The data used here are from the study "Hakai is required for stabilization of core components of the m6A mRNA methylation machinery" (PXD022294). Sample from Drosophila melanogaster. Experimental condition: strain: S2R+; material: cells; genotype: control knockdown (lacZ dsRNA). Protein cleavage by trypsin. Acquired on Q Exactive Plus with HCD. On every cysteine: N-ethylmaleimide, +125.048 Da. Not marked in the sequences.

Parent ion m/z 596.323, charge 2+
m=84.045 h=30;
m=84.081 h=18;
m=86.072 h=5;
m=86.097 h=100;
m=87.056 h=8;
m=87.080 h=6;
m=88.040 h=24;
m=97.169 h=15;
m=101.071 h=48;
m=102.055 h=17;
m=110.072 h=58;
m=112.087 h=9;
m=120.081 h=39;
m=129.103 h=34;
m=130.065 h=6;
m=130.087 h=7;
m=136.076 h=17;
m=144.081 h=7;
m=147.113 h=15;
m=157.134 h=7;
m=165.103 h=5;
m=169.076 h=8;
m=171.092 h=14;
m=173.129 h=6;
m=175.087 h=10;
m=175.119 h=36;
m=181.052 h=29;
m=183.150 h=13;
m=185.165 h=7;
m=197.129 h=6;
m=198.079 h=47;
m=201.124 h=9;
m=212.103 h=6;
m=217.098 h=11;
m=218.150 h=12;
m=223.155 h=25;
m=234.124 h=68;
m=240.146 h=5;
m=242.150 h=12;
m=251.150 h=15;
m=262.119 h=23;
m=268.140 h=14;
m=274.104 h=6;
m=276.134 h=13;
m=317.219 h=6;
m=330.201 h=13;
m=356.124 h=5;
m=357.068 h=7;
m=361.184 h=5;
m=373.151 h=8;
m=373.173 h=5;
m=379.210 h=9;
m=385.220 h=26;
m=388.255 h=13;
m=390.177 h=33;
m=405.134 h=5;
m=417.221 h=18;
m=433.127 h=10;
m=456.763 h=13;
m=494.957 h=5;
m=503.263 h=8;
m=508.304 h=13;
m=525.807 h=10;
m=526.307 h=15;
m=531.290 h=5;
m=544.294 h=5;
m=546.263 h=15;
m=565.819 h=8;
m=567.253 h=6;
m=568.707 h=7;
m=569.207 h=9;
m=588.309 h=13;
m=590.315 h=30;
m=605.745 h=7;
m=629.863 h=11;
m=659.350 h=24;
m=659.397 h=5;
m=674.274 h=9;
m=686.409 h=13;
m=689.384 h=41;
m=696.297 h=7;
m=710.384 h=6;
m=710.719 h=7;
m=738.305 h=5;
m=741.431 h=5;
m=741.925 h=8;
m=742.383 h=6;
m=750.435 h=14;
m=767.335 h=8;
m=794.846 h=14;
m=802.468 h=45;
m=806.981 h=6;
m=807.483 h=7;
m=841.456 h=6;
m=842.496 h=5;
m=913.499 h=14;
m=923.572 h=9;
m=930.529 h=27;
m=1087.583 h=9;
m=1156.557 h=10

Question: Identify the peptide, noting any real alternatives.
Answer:
* NFQLVSDAVAK | almost certain

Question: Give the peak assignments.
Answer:
86.097,imm L/I
234.124,a2
101.071,imm Q
802.468,y8
689.384,y7
120.081,imm F
129.103,y1-18
390.177,b3
84.045,imm Q-17
590.315,y6
930.529,y9
88.040,imm D
262.119,b2
84.081,imm K-17
147.113,y1
913.499,y9-17
456.763,y9-18^2
388.255,y4
242.150,AVA internal
218.150,y2
201.124,y2-17
503.263,b4
87.056,a1
373.151,b3-17
130.087,y1-17
317.219,y3
274.104,SDA internal
373.173,VSDA internal